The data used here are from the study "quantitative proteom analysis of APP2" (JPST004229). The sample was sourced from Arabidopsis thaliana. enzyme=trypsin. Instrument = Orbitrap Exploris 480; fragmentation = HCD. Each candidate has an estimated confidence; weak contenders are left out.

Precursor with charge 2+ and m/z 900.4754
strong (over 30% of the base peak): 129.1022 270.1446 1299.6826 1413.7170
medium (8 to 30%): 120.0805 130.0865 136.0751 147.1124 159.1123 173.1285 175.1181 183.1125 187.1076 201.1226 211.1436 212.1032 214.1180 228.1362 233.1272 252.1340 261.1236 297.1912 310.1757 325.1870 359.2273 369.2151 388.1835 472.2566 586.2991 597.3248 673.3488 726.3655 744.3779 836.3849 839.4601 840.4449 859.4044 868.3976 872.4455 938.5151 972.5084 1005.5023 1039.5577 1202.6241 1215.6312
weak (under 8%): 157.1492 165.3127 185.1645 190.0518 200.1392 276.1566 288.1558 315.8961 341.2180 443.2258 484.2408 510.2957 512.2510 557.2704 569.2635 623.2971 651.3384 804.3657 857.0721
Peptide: ISSVNPYTVLESSIYK
Probability: 99%
Modifications: none | Matched intensity: 60% | Cleavages seen: 13 of 15 | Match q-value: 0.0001
Peak assignments:
mz,ion
147.11,y1
310.18,y2
510.30,y4
597.32,y5
726.37,y6
839.46,y7
938.52,y8
1039.56,y9
1202.62,y10
1299.68,y11
1413.72,y12
201.12,b2
288.16,b3
129.10,y1-H2O
130.09,y1-NH3
183.11,b2-H2O
270.14,b3-H2O
369.22,b4-H2O
484.24,b5-NH3
173.13,a2
159.11,internal SV-CO
187.11,internal SV
212.10,internal NP
214.12,internal VN
233.13,internal PY-CO
261.12,internal PY
388.18,internal SSVN
136.08,imm. Y